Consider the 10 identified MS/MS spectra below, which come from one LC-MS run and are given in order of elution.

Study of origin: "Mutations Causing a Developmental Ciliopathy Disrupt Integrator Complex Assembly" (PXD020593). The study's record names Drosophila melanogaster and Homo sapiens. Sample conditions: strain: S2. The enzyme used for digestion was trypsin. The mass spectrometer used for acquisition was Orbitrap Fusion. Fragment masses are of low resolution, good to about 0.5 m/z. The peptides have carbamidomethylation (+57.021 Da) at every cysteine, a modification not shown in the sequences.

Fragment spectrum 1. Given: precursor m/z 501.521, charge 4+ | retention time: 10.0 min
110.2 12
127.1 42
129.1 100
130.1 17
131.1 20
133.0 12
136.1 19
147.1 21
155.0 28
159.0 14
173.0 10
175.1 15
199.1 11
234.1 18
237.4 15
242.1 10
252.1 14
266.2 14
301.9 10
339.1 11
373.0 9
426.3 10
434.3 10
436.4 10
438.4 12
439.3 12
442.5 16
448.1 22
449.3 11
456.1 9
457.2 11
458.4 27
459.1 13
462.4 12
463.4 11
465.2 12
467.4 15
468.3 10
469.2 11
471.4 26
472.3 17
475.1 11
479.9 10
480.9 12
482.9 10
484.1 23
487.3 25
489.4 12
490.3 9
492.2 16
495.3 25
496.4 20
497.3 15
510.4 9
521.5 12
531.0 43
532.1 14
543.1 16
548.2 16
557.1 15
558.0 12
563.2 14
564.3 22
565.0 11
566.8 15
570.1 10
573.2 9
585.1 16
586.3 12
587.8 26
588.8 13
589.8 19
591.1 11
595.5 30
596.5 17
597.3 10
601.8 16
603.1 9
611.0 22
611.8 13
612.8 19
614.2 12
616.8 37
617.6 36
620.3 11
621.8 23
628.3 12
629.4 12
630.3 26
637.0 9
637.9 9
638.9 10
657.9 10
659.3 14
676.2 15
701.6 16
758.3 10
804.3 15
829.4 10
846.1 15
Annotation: 127.1 is a2, 129.1 is y1-H2O, 147.1 is y1, 155.0 is b2, 234.1 is y2, 242.1 is b3, 434.3 is y4, 531.0 is y5 or y15+++, 587.8 is b12++, 659.3 is y6, 758.3 is y7, 829.4 is y8, 846.1 is y16++
Best candidate: GPSATTRPAM(+15.99)TSAVKPTVSK, 99%
Monoisotopic mass: 2002.0517 Da
Intensity explained: 21%
Residues the ladder does not order: G1-P2, T5-S12, K15-P16, T17-V18

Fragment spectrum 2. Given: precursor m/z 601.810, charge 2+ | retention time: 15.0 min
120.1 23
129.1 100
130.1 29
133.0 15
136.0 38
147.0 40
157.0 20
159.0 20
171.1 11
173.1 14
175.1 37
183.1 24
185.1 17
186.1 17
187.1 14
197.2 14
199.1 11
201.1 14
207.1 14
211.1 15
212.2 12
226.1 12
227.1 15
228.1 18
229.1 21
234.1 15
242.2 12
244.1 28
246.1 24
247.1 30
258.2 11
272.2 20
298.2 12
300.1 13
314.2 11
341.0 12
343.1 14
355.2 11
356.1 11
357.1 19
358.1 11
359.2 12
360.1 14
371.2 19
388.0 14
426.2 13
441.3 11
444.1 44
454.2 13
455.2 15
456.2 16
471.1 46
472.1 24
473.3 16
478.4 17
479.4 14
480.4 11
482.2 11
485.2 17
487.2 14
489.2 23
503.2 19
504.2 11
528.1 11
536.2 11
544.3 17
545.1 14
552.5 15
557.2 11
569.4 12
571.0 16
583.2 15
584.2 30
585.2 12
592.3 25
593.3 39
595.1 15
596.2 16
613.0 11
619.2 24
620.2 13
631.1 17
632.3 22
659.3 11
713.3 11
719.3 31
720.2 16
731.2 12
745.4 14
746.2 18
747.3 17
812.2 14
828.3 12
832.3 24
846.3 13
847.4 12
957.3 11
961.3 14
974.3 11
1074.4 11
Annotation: 157.0 is y1-H2O, 175.1 is y1, 186.1 is b2, 228.1 is y2-H2O, 229.1 is y2-NH3, 246.1 is y2, 300.1 is b3, 343.1 is a4, 371.2 is b4, 456.2 is a5, 485.2 is y5-H2O, 503.2 is y5, 632.3 is y6, 719.3 is y7, 720.2 is y7 isotope, 832.3 is y8
Best candidate: ANNALSESIGAR, 98%
Monoisotopic mass: 1201.6051 Da
Intensity explained: 18%
Residues the ladder does not order: A1-N2, S8-G10

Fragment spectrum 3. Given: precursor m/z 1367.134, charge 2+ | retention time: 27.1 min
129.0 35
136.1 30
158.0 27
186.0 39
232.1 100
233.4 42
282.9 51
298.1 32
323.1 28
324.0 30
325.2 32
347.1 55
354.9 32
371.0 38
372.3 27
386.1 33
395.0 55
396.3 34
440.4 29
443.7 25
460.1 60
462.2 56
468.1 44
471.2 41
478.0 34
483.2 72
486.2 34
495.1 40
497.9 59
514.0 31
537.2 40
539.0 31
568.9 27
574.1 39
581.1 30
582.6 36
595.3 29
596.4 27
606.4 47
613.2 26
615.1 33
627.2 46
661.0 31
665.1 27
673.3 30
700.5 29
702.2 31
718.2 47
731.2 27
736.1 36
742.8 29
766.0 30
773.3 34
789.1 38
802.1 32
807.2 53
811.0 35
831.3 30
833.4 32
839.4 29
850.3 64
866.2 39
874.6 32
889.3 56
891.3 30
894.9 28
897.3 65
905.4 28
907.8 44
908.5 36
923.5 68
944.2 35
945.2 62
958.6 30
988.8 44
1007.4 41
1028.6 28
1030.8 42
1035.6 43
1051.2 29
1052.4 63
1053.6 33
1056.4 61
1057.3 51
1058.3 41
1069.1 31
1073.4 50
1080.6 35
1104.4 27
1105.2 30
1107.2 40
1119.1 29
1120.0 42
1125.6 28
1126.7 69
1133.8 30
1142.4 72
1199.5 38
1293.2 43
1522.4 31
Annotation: 158.0 is y1-NH3, 232.1 is y2, 298.1 is b3, 347.1 is y3, 460.1 is y4, 483.2 is b5, 702.2 is y6, 944.2 is y9, 1069.1 is y21++, 1104.4 is y10
Best candidate: LALNAGGSGSGAEQDLGMCGGQELLDGR, 90%
Monoisotopic mass: 2732.2494 Da
Intensity explained: 12%
Residues the ladder does not order: L1-L3, N4-A5, S8-M18, G20-Q22, E23-L24, G27-R28

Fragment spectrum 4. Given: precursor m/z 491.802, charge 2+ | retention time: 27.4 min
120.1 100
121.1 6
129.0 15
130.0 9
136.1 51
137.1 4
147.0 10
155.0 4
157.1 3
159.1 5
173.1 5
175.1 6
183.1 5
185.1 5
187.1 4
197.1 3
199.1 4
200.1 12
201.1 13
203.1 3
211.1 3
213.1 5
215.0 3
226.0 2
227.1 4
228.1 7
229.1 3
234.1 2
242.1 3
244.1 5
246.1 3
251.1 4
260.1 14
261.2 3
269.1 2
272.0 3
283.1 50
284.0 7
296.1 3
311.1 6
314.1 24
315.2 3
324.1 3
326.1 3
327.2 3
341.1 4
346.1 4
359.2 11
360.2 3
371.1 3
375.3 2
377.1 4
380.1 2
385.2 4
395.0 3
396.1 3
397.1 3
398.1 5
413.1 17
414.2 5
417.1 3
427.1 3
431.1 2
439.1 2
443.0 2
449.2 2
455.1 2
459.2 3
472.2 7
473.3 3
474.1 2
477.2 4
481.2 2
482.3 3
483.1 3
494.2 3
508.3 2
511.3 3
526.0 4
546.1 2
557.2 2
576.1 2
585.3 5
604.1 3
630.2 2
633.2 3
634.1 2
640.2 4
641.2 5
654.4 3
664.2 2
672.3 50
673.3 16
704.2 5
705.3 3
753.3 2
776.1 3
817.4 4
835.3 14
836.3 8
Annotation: 129.0 is y1-H2O, 136.1 is Imm-Y, 147.0 is y1, 242.1 is y2-H2O, 260.1 is y2, 283.1 is a2, 311.1 is b2, 359.2 is y3, 360.2 is y3 isotope, 380.1 is b3-H2O, 398.1 is b3, 472.2 is y4, 473.3 is y4 isotope, 654.4 is y6-H2O, 672.3 is y6, 673.3 is y6 isotope, 817.4 is y7-H2O, 835.3 is y7
Best candidate: FYSLLVLK, 99%
Monoisotopic mass: 981.5899 Da
Intensity explained: 38%
Residues the ladder does not order: none

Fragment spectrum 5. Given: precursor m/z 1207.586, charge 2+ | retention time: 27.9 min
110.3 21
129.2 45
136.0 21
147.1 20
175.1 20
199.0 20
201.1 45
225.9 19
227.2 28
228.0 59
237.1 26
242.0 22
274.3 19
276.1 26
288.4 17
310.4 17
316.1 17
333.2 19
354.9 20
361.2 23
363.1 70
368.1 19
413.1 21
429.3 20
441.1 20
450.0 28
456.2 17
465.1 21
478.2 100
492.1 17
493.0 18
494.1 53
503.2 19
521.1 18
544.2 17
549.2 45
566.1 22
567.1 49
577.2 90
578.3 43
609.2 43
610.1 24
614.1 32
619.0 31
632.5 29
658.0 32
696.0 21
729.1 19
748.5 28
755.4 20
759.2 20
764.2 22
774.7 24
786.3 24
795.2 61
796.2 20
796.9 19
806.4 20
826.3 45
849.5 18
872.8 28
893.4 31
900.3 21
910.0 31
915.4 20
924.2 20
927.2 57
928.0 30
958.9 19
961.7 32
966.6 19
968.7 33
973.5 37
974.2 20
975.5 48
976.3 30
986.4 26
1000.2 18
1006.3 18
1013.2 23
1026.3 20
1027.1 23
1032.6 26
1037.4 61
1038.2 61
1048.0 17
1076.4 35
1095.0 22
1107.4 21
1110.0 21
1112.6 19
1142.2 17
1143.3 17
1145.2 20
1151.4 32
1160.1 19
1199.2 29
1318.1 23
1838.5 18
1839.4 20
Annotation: 147.1 is y1, 228.0 is b2, 276.1 is y2, 363.1 is y3, 478.2 is b4, 494.1 is y4, 549.2 is a5, 577.2 is b5, 578.3 is b5 isotope, 609.2 is y5, 632.5 is b12++, 795.2 is y6, 796.2 is y6 isotope, 849.5 is b8, 924.2 is y7, 1006.3 is y8-NH3, 1037.4 is y18++, 1151.4 is y9
Best candidate: LNIHVGNTSLVDQVEWDMSEK, 99%
Monoisotopic mass: 2413.1584 Da
Intensity explained: 28%
Residues the ladder does not order: L1-N2, G6-T8, S9-D12, Q13-V14

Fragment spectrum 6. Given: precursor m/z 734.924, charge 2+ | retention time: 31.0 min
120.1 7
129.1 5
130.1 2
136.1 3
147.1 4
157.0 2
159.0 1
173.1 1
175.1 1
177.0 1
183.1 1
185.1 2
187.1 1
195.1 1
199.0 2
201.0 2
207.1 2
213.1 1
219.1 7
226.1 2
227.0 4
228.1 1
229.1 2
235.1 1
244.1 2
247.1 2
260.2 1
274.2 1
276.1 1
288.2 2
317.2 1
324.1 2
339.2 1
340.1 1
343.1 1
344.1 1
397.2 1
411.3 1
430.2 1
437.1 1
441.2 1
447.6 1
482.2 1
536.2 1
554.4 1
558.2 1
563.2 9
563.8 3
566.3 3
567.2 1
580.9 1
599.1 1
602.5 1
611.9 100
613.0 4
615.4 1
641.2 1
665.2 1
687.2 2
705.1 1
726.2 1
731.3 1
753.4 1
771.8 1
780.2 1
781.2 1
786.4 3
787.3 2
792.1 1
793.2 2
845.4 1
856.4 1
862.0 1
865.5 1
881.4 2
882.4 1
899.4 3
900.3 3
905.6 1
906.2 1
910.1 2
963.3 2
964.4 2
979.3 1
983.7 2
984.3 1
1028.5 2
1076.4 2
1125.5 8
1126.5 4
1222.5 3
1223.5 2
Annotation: 120.1 is Imm-F, 129.1 is y1-H2O, 147.1 is y1, 219.1 is a2, 247.1 is b2, 563.2 is y10++, 611.9 is y11++, 687.2 is y6, 786.4 is y7, 881.4 is y8-H2O, 899.4 is y8, 1028.5 is y9, 1125.5 is y10, 1126.5 is y10 isotope, 1222.5 is y11, 1223.5 is y11 isotope
Best candidate: VFPPELVEQLGIK, 99%
Monoisotopic mass: 1467.8337 Da
Intensity explained: 59%
Residues the ladder does not order: V1-F2, E8-I12

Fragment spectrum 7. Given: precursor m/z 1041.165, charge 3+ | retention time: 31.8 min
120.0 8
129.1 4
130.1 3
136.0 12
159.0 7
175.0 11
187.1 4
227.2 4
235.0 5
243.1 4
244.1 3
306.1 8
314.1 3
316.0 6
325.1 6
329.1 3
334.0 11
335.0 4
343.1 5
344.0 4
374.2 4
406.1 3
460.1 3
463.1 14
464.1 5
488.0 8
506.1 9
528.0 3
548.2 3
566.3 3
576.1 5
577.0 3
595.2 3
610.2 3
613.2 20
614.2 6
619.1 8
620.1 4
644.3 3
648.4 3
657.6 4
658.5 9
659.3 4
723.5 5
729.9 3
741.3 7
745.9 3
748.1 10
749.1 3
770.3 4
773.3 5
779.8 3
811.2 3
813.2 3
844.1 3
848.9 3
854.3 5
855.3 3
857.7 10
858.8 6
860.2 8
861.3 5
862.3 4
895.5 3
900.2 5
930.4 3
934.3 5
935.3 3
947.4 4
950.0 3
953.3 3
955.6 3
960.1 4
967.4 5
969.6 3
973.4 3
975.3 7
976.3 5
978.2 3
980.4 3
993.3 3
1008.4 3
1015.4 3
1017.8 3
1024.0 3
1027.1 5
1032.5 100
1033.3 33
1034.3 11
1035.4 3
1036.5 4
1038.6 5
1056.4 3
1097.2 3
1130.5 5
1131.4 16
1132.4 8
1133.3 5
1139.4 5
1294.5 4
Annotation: 120.0 is Imm-F, 136.0 is Imm-Y, 159.0 is Imm-W, 175.0 is y1, 306.1 is a2, 316.0 is b2-H2O, 334.0 is b2, 463.1 is b3, 464.1 is b3 isotope, 488.0 is y8++, 576.1 is b4, 658.5 is y5, 659.3 is y5 isotope, 748.1 is a6, 773.3 is y6, 857.7 is b15++, 860.2 is y7, 861.3 is y7 isotope, 947.4 is y17++, 975.3 is y8, 976.3 is y8 isotope, 1032.5 is y9, 1033.3 is y9 isotope, 1131.4 is y10 or b20++, 1294.5 is y11
Best candidate: FWEIISEEHGIDSNGIYVGDSDLQLER, 99%
Monoisotopic mass: 3120.4676 Da
Intensity explained: 49%
Residues the ladder does not order: F1-W2, I5-G10, I11-G15, Y17-V18, L23-E26

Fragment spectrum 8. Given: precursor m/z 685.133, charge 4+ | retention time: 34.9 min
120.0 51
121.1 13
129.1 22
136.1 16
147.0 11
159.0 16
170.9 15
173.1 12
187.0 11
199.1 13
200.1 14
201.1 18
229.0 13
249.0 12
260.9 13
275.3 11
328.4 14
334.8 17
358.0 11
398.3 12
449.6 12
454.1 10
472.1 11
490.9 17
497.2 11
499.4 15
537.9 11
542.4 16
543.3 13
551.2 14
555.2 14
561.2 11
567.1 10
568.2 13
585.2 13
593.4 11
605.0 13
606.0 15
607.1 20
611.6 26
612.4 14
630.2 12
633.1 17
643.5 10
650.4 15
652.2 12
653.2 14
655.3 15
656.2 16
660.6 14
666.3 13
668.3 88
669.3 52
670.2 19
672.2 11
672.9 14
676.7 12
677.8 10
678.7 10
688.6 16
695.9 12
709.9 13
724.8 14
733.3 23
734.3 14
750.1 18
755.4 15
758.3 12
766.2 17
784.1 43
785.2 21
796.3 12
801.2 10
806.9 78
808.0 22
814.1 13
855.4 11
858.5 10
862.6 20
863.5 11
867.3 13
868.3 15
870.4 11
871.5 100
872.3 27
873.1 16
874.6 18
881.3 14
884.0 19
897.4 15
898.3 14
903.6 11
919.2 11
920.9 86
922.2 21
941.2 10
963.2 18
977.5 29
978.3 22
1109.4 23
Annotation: 120.0 is Imm-F, 170.9 is b2, 472.1 is b5, 585.2 is b6, 656.2 is b7, 668.3 is y6, 733.3 is y13++, 758.3 is b14++, 766.2 is b8-H2O, 784.1 is b8, 785.2 is b8 isotope, 796.3 is y7, 806.9 is y14++, 867.3 is y8, 871.5 is y15++, 897.4 is b9, 920.9 is y16++, 977.5 is y17++, 1109.4 is y10
Best candidate: LGATELAQLVEFQDIELAKPPVLSR, 99%
Monoisotopic mass: 2736.5062 Da
Intensity explained: 36%
Residues the ladder does not order: L1-G2, A3-E5, Q13-D14, E16-L17, P20-R25

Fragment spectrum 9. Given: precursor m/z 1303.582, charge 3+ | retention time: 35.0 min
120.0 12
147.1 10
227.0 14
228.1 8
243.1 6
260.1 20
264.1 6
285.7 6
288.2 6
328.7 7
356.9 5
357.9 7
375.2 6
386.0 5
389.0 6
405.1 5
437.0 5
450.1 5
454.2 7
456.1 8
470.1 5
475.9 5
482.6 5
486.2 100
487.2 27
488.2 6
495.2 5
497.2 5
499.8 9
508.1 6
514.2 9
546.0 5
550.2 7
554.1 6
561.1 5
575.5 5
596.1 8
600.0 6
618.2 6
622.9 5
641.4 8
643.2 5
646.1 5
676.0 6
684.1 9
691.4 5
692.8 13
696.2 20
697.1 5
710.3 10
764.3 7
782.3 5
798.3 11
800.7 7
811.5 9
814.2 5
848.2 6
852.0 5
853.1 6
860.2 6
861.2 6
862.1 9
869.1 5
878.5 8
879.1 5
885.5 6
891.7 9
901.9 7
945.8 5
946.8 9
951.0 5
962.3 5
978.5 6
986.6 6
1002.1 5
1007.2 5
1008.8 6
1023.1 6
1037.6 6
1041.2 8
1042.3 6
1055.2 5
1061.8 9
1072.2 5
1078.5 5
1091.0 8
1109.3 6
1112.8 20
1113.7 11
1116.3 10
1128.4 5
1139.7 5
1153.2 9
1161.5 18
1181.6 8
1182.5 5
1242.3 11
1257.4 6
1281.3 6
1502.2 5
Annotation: 120.0 is Imm-F, 147.1 is y1, 243.1 is y2-NH3, 260.1 is y2, 264.1 is a2, 389.0 is y3, 486.2 is y4, 487.2 is y4 isotope, 561.1 is b5-H2O, 696.2 is y6, 697.1 is y6 isotope, 811.5 is y7, 861.2 is b8-NH3, 878.5 is b8, 1041.2 is b9 or y9, 1061.8 is b19++, 1116.3 is b20-H2O++, 1257.4 is y11
Best candidate: QYSSLNNAYEMTFSGETVVQLCEDTDDDPIPEIK, 90%
Monoisotopic mass: 3907.7292 Da
Intensity explained: 33%
Residues the ladder does not order: Q1-A8, Y9-V19, Q20-E23, D24-D27, P29-I30

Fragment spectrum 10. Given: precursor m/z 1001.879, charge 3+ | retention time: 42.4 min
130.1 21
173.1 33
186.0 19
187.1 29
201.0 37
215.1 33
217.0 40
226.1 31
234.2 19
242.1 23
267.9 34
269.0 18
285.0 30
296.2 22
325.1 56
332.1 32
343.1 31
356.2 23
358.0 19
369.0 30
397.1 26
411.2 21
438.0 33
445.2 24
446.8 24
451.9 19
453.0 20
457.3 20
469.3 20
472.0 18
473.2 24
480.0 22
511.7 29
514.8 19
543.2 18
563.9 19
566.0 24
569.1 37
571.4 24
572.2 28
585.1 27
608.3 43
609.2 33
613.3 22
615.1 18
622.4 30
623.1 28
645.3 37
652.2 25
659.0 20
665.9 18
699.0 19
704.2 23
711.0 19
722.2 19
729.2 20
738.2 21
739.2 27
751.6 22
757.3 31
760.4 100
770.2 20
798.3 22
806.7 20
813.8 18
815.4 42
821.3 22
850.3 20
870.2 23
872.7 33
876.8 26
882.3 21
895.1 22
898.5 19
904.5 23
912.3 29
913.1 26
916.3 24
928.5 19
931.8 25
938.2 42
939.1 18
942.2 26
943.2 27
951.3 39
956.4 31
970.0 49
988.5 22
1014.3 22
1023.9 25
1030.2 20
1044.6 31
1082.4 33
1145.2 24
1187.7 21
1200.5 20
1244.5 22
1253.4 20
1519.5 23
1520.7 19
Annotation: 173.1 is a2, 201.0 is b2, 332.1 is y3, 369.0 is y6++, 397.1 is b4-H2O, 445.2 is y4, 543.2 is b5, 608.3 is y5, 622.4 is b12++, 757.3 is b7, 760.4 is y14++, 850.3 is y7, 951.3 is y8, 1082.4 is y9
Best candidate: TVTLQTLMAANVLQPGLGLMTIEYLGQK, 90%
Monoisotopic mass: 3002.6185 Da
Intensity explained: 19%
Residues the ladder does not order: T1-V2, T3-Q5, T6-L7, M8-V12, L13-Q14, P15-L19, G26-K28